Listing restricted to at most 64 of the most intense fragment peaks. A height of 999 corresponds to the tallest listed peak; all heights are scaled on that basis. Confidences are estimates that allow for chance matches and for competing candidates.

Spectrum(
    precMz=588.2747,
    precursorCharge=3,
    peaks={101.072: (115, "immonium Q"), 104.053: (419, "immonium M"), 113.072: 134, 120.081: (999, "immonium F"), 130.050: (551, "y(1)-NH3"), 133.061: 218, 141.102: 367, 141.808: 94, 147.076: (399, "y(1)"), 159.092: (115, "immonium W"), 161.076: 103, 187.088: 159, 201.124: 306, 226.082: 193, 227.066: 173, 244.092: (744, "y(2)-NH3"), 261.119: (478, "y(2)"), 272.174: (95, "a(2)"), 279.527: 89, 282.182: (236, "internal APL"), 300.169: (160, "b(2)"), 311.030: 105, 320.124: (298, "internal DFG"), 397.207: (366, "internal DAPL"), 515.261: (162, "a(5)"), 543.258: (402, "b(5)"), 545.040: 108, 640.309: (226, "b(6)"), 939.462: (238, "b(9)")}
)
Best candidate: LWGDAPLADLDFGMNQ
Match confidence: 0.90
Next best: nothing close
Formula: C79H115N19O25S; Share of listed intensity explained: 75%; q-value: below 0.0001; Source protein: Ribosomal silencing factor RsfS (rsfS, P54457); Neutral mass: 1761.802 Da; Order taken from the database: L1-W2, G3-A5, L7-D9, L10-M14

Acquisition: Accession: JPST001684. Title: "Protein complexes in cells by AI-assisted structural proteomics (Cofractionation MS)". The sample originates from Bacillus subtilis subsp. subtilis str. 168. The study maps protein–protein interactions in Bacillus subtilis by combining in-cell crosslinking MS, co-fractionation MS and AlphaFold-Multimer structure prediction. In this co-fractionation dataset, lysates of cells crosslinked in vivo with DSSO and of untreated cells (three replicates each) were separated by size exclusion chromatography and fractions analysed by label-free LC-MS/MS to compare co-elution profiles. Sample details: strain: 168. Digestion of the proteins employed trypsin. Data acquired on Q Exactive.